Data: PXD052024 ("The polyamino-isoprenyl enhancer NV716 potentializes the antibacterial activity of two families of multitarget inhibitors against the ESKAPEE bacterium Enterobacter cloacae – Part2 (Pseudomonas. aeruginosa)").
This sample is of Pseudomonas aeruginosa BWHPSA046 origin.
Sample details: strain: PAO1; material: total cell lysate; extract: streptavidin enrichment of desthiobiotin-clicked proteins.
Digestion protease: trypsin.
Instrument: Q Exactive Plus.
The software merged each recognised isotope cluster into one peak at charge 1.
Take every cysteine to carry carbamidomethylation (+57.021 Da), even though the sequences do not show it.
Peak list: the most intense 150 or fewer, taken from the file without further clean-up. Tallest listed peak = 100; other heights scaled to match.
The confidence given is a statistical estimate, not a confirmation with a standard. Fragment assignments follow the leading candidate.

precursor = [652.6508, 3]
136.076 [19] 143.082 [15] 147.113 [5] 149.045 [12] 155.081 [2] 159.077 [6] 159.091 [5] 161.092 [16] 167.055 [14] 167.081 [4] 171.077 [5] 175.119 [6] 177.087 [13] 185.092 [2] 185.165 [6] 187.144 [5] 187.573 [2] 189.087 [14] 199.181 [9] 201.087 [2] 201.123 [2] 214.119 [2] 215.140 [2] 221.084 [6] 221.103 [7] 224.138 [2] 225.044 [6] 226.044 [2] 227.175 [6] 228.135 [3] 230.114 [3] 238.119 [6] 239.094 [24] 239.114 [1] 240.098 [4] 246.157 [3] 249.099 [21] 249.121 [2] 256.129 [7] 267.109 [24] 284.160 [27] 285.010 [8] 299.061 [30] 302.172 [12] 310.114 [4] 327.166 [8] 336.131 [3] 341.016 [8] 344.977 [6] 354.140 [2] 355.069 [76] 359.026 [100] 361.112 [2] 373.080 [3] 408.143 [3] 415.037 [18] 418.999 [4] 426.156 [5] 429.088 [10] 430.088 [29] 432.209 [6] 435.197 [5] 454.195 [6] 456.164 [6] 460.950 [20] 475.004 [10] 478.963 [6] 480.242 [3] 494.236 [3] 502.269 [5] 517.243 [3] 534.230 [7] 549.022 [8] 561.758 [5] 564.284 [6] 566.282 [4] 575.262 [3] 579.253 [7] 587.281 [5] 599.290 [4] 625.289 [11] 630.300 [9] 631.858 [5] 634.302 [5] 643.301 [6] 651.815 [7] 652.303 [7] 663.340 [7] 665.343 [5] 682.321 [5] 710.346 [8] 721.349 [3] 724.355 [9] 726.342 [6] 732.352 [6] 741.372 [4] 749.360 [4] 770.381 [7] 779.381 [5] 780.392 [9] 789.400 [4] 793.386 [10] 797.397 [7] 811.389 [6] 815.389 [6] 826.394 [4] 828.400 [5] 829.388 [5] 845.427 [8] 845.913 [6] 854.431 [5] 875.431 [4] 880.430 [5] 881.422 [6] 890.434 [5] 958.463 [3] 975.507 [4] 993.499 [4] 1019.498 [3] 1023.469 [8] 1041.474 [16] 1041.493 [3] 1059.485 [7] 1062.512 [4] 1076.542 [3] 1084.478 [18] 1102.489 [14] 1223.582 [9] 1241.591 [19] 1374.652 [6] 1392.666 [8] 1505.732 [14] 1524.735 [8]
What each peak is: none made
Candidate sequences: no peptide assigned